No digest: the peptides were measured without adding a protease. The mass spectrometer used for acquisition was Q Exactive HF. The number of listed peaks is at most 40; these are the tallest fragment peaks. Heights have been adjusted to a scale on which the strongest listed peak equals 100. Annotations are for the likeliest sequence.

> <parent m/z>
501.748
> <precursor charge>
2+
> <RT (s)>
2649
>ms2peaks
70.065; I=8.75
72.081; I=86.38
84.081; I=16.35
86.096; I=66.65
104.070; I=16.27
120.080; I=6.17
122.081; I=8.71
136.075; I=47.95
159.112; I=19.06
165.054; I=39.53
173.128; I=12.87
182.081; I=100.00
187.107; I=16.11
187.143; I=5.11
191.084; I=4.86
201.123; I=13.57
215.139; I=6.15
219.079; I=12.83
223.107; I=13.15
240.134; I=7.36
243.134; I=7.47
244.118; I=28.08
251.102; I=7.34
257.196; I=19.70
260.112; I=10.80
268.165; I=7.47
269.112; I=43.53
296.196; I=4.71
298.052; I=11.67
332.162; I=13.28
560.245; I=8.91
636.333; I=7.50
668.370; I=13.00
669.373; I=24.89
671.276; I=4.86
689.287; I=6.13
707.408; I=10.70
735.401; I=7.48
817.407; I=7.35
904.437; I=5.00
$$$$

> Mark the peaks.
ion	m/z
y1	182.081
y5	560.245
y6	689.287
b2	201.123
y6-H2O	671.276
b3-H2O	296.196
a2	173.128
int TI-CO	187.143
int TI	215.139
int IE	243.134
imm P	70.065
imm V	72.081
imm L/I	86.096
imm Y	136.075

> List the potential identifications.
VTIEGPSHY (prob. 98%)